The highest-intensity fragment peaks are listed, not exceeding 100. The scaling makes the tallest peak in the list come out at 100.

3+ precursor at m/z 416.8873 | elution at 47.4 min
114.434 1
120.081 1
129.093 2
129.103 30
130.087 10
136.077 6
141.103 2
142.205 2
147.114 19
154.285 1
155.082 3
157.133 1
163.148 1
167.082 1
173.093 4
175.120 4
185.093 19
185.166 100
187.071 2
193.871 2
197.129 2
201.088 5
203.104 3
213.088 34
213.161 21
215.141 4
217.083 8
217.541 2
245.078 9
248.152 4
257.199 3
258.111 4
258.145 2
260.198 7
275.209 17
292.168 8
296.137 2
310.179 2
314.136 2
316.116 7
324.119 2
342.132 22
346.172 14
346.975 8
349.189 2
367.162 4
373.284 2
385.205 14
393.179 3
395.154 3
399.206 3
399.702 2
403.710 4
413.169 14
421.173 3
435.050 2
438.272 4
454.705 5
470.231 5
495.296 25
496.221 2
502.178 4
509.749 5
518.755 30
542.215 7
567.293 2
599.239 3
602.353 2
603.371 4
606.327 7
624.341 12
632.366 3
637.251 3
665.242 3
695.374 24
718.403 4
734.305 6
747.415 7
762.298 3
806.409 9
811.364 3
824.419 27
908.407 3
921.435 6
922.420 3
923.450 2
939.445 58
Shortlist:
1) LVPDEAEGYKK [99%]
Modifications: none
Chemical formula: C56H89N13O19
Precursor error: +0.2 ppm
Cleavages seen: 9 of 10
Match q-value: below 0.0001
Protein: Dihydrolipoyllysine-residue acetyltransferase component of pyruvate dehydrogenase complex, mitochondrial (dlat-1, Q19749)
Protein's organism: Caenorhabditis elegans
Precursor neutral mass: 1247.640 Da
Order taken from the database: L1-V2
Matched peaks: 147.114 = y1, 275.209 = y2, 438.272 = y3, 495.296 = y4, 248.152 = y4^2+, 624.341 = y5, 695.374 = y6, 824.419 = y7, 939.445 = y8, 470.231 = y8^2+, 518.755 = y9^2+, 346.172 = y9^3+, 213.161 = b2, 129.103 = y1-H2O, 130.087 = y1-NH3, 257.199 = y2-H2O, 606.327 = y5-H2O, 806.409 = y7-H2O, 403.710 = y7-H2O^2+, 921.435 = y8-H2O, 922.420 = y8-NH3, 509.749 = y9-H2O^2+, 185.166 = a2, 173.093 = internal EA-CO, 185.093 = internal PD-CO, 187.071 = internal EG, 197.129 = internal VP, 201.088 = internal EA, 213.088 = internal PD, 217.083 = internal DE-CO, 245.078 = internal DE, 258.111 = internal AEG, 292.168 = internal YK, 316.116 = internal DEA, 324.119 = internal PDE-H2O, 342.132 = internal PDE, 349.189 = internal GYK, 413.169 = internal PDEA, 421.173 = internal AEGY, 542.215 = internal PDEAE, 599.239 = internal PDEAEG, 136.077 = Y immonium

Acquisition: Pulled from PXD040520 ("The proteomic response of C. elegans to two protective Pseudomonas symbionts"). Derived from Caenorhabditis elegans. Digest: trypsin. Mass spectrometer: Orbitrap Fusion Lumos. Fragmentation method: HCD.